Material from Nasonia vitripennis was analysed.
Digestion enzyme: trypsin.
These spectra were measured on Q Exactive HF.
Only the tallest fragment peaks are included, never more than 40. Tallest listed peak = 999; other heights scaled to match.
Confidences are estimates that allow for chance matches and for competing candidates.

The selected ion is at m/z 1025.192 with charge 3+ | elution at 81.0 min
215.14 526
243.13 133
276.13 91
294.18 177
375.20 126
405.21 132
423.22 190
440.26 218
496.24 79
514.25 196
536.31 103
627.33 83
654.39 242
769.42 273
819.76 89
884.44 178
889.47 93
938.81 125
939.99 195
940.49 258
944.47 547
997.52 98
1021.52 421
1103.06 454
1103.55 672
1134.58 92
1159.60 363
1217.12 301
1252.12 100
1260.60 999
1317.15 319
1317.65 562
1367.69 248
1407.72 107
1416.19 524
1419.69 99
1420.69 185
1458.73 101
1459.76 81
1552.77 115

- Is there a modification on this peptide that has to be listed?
  None to report.

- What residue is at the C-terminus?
  R, that is, arginine.

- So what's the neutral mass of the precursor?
  In daltons, 3072.554, from (m/z − 1.00728) × 3.

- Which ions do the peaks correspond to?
  y4 (440.26), y6 (654.39), y7 (769.42), y8 (884.44), y9 (997.52), y10 (1134.58), y15++ (889.47), y16++ (939.99), y17++ (1021.52), y18++ (1103.06), y19++ (1159.60), y20++ (1217.12), y23++ (1367.69), b2 (243.13), b22++ (1317.65), y24-NH3++ (1407.72), b4-H2O (423.22), b5-H2O (536.31), b21-H2O++ (1252.12), a2 (215.14), int PTISD (514.25), int PTISDL (627.33), y16++ isotope (940.49), y18++ isotope (1103.55)

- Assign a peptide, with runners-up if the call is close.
  #1 ELPTISDLYYTYRPINHLDDTIPPAR, 99%

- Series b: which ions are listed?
  b2 and b22.